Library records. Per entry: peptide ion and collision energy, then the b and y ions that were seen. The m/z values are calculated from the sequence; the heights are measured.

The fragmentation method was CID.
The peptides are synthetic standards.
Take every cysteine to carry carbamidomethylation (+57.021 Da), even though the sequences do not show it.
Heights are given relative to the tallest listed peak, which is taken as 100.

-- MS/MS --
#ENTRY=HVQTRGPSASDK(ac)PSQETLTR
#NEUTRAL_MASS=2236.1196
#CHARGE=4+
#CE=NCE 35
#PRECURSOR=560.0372
m/e;Relative [%];assignment
931.48;6;y8
874.42;1;b16++
834.43;1;y7
809.90;2;b15++
747.40;9;y6
745.87;5;b14++
688.34;4;b19+++
654.66;53;b18+++
653.83;35;b12++
619.34;13;y5
616.97;6;b17+++
608.81;12;y10++
583.28;14;b16+++
568.78;9;b11++
551.30;100;y9++
540.27;6;b15+++
539.27;6;y15+++
511.26;2;b10++
497.58;11;b14+++
490.30;12;y4
487.91;5;y13+++
468.57;5;b13+++
467.75;1;b9++
466.24;25;b4
436.22;13;b12+++
389.25;4;y3
374.20;1;y6++
365.19;1;b3
276.17;4;y2
237.13;2;b2

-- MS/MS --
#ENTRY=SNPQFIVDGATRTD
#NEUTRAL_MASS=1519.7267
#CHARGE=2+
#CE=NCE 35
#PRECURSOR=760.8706
m/e;Relative [%];assignment
1319.66;2;y12
1286.65;7;b12
1130.55;1;b11
1094.55;6;y10
1029.50;4;b10
947.48;11;y9
901.44;4;b8
834.40;7;y8
786.41;4;b7
735.33;8;y7
717.35;7;y13++
694.35;16;b13++
687.35;5;b6
660.33;100;y12++
643.83;12;b12++
620.30;6;y6
611.81;4;y11++
574.26;4;b5
563.28;1;y5
492.24;5;y4
391.19;3;y3

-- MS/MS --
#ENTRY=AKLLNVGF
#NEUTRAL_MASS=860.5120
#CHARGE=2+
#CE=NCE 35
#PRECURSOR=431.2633
m/e;Relative [%];assignment
790.48;1;y7
696.44;68;b7
662.39;100;y6
639.42;70;b6
549.30;28;y5
540.35;59;b5
436.22;36;y4
426.31;97;b4
348.72;11;b7++
322.18;64;y3
320.21;1;b6++
313.22;35;b3
270.68;22;b5++
223.11;62;y2
213.66;74;b4++
200.14;54;b2
166.09;53;y1